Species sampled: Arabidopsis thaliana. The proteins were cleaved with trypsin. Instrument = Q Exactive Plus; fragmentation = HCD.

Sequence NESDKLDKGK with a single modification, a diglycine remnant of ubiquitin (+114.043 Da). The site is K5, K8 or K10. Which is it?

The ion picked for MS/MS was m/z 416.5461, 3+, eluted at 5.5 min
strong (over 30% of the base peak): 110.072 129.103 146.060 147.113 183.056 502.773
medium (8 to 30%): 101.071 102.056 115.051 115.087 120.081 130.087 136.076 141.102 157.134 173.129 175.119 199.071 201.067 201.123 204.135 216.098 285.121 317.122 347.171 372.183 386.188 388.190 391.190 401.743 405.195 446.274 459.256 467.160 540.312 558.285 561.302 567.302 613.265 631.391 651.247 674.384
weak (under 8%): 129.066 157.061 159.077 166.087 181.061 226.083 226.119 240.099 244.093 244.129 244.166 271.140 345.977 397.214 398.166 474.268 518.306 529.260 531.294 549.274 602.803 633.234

K8 is the modified position, so the peptide reads NESDKLDK[GG]GK. With the modification on K8 there is a fit to y1 at 147.113 and y2 at 204.135; with it on K10 there is not. On the basis of y3 at 446.274, y4 at 561.302 and y5 at 674.384, the site that fits is K8, not K5.

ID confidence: confident, 99%
Interpreted peaks: 102.056 is imm. E, 129.103 is y1-18, 130.087 is y1-17, 147.113 is y1, 204.135 is y2, 216.098 is a2, 226.083 is b2-18, 244.093 is b2, 401.743 is y6(2+), 446.274 is y3, 459.256 is y7(2+), 502.773 is y8(2+), 558.285 is y9-18(2+), 561.302 is y4, 674.384 is y5